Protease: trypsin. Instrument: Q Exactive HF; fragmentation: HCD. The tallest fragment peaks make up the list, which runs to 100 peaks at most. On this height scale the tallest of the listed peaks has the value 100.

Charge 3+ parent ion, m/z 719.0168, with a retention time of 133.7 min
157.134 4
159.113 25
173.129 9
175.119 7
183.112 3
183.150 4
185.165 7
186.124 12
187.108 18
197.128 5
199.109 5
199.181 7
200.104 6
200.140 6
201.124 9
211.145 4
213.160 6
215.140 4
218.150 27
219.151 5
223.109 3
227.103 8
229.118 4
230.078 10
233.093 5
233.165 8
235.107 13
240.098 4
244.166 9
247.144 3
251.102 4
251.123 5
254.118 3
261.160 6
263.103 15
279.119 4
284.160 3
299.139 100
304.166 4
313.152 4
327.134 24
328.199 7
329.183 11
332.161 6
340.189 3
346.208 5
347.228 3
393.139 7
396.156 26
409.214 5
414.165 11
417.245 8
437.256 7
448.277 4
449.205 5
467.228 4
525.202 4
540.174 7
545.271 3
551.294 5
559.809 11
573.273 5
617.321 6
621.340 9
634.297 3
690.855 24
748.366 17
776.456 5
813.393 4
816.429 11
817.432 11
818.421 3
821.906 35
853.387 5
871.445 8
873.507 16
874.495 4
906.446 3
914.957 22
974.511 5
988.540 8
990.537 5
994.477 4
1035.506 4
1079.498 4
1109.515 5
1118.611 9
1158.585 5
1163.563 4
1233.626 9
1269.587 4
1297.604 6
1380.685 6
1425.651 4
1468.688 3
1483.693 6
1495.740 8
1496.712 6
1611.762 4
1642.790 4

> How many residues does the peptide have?
Length: 18 residues.

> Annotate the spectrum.
218.150 (y2) | 346.208 (y3) | 417.245 (y4) | 621.340 (y6) | 990.537 (y9) | 1118.611 (y10) | 559.809 (y10^2) | 1233.626 (y11) | 617.321 (y11^2) | 1380.685 (y12) | 690.855 (y12^2) | 1495.740 (y13) | 748.366 (y13^2) | 1642.790 (y14) | 821.906 (y14^2) | 871.445 (y15^2) | 914.957 (y16^2) | 327.134 (b2) | 414.165 (b3) | 200.140 (y2-H2O) | 201.124 (y2-NH3) | 328.199 (y3-H2O) | 329.183 (y3-NH3) | 551.294 (y10-NH3^2) | 813.393 (y14-NH3^2) | 906.446 (y16-NH3^2) | 396.156 (b3-H2O) | 299.139 (a2) | 159.113 (int(SV-CO)) | 187.108 (int(SV)) | 200.104 (int(AQ)) | 219.151 (int(VF-CO)) | 223.109 (int(YS-CO)) | 233.093 (int(YS-H2O)) | 235.107 (int(FD-CO)) | 247.144 (int(VF)) | 251.102 (int(YS)) | 263.103 (int(FD)) | 304.166 (int(VGF)) | 449.205 (int(SVFD)) | 525.202 (int(FDFD))

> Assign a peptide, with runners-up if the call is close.
* YYSVFDFDQNRVGFAQAK	0.99
Probable second peptide in the scan: DNYM[Oxidation]PEISTVDPSQLTSIK, charge 3, m/z 718.68; its peaks: 230.078 (b2) | 347.228 (y3) | 393.139 (b3) | 448.277 (y4) | 540.174 (b4) | 776.456 (y7) | 873.507 (y8)